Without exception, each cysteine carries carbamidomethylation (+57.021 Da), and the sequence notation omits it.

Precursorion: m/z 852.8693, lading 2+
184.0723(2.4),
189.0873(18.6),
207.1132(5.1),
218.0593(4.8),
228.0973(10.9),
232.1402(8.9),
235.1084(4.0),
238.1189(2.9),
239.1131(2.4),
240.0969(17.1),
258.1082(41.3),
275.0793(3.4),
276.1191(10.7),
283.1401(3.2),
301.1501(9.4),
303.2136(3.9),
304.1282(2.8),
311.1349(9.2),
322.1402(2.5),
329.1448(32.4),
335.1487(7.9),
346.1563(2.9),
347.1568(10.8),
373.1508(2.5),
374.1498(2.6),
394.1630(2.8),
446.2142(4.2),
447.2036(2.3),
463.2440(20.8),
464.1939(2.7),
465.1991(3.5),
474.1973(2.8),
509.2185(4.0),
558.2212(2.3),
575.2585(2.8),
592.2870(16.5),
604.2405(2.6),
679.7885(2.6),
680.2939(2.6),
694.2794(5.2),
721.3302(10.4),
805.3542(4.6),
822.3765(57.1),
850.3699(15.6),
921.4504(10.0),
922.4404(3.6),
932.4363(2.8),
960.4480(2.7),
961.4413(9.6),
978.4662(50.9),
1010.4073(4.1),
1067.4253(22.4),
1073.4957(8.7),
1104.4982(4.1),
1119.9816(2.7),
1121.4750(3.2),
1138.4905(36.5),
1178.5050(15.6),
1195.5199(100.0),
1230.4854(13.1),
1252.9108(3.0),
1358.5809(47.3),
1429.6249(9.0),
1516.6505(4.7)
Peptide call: TSSAYGCGVTEECRK (confident)
Calculated mass: 1703.7243 Da; From protein: EF-hand domain-containing protein (LMXM_36_2400, E9AT17); Residues: 281-295; Precursor neutral mass: 1703.724 Da
Marked peaks: 303.2136 is y(2), 463.2440 is y(3), 592.2870 is y(4), 721.3302 is y(5), 822.3765 is y(6), 921.4504 is y(7), 978.4662 is y(8), 1138.4905 is y(9), 1195.5199 is y(10), 1358.5809 is y(11), 679.7885 is y(11)²⁺, 1429.6249 is y(12), 1516.6505 is y(13), 189.0873 is b(2), 276.1191 is b(3), 347.1568 is b(4), 446.2142 is y(3)-NH3, 575.2585 is y(4)-NH3, 805.3542 is y(6)-NH3, 960.4480 is y(8)-H2O, 961.4413 is y(8)-NH3, 1121.4750 is y(9)-NH3, 258.1082 is b(3)-H2O, 329.1448 is b(4)-H2O, 207.1132 is internal AY-CO, 218.0593 is internal GC, 235.1084 is internal AY, 275.0793 is internal GCG, 304.1282 is internal SAY-H2O, 322.1402 is internal SAY, 374.1498 is internal GCGV, 680.2939 is y(11)²⁺+i

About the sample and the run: This sample is of Leishmania mexicana MHOM/GT/2001/U1103 origin. The sample: strain: MHOM/GT/2001/U1103 Cas9 T7; material: flagellar skeletons (axonemes) of promastigotes; genotype: parental (Cas9 T7); extract: detergent- and salt-insoluble flagellar skeleton fraction. Enzymatic digestion was performed using trypsin. Instrument: Q Exactive; fragmentation: HCD.